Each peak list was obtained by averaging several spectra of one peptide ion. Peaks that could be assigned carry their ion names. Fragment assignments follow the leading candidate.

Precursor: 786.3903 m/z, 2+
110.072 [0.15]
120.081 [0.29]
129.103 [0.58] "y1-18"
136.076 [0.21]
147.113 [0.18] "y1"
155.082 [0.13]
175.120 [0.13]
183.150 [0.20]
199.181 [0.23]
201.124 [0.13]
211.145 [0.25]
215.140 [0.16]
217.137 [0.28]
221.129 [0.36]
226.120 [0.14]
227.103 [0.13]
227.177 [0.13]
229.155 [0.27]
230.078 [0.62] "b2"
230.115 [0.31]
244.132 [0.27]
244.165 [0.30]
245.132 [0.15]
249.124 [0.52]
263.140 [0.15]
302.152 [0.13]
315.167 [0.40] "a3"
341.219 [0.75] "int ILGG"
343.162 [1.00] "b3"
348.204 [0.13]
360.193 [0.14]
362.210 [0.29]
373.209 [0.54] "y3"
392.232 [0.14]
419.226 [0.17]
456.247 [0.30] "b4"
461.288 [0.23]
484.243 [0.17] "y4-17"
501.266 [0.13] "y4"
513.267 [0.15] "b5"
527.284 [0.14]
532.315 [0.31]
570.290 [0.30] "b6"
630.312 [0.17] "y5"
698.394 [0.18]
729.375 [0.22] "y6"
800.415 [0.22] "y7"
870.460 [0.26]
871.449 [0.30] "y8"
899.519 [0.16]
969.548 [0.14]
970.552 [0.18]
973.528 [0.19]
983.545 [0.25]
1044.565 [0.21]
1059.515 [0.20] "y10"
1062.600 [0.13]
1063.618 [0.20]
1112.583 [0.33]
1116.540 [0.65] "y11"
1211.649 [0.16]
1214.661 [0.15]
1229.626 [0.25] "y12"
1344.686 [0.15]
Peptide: (carb)-GEILGGMAAVEQPEK (firm, 99%)
Theoretical neutral mass: 1570.7661 Da; Matched intensity: 44%; Bond coverage: 12 of 14; Taxon: Escherichia coli; Order not fixed by the main ion series: G1-E2, P13-E14

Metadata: The sample comes from Escherichia coli. Spectra were acquired by HCD fragmentation.